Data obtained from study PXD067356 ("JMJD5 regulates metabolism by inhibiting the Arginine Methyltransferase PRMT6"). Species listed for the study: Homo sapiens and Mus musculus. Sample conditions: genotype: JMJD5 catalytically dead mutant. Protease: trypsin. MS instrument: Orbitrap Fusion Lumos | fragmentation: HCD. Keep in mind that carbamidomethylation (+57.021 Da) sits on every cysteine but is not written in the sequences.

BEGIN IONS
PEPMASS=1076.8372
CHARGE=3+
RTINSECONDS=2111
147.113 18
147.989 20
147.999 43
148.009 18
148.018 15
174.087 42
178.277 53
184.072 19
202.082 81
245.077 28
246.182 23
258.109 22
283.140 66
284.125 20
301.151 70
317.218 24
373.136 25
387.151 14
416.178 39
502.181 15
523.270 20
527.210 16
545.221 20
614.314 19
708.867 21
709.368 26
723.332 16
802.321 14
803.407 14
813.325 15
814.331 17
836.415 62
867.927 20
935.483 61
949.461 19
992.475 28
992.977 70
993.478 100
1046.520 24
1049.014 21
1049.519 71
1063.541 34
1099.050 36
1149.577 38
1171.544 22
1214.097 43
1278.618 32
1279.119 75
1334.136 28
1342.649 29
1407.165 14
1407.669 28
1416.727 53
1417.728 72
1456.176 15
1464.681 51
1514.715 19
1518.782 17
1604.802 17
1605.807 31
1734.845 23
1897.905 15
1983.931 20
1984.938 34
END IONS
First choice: NSVDEQEETVISYESTPEVSRGN[Deamidated]QTMAVK (more likely than not, 70%); alternatively NSVDEQEETVISYESTPEVSRGNQ[Deamidated]TMAVK (less likely, 15%)
Too few site-determining ions to place the modification firmly.
Observed mass: 3227.490 Da
Assigned peaks under the best match: 147.113 y1, 174.087 a2, 184.072 b2-H2O, 202.082 b2, 245.077 int. DE, 246.182 y2, 258.109 int. EQ, 283.140 b3-H2O, 284.125 b3-NH3, 301.151 b3, 317.218 y3, 373.136 int. DEQ, 387.151 int. EQE, 416.178 b4, 502.181 int. DEQE, 527.210 b5-H2O, 545.221 b5, 709.368 y13^2+, 802.321 b7, 803.407 y15^2+, 867.927 y16^2+, 949.461 y17^2+, 992.977 y18^2+, 993.478 y18^2+ M+1, 1049.519 y19^2+, 1099.050 y20^2+, 1149.577 y21^2+, 1214.097 y22^2+, 1278.618 y23^2+, 1279.119 y23^2+ M+1, 1334.136 y24-NH3^2+, 1342.649 y24^2+, 1407.165 y25^2+, 1407.669 y25^2+ M+1, 1417.728 y13, 1456.176 y26-NH3^2+, 1464.681 y26^2+, 1518.782 y14, 1605.807 y15, 1734.845 y16, 1897.905 y17, 1984.938 y18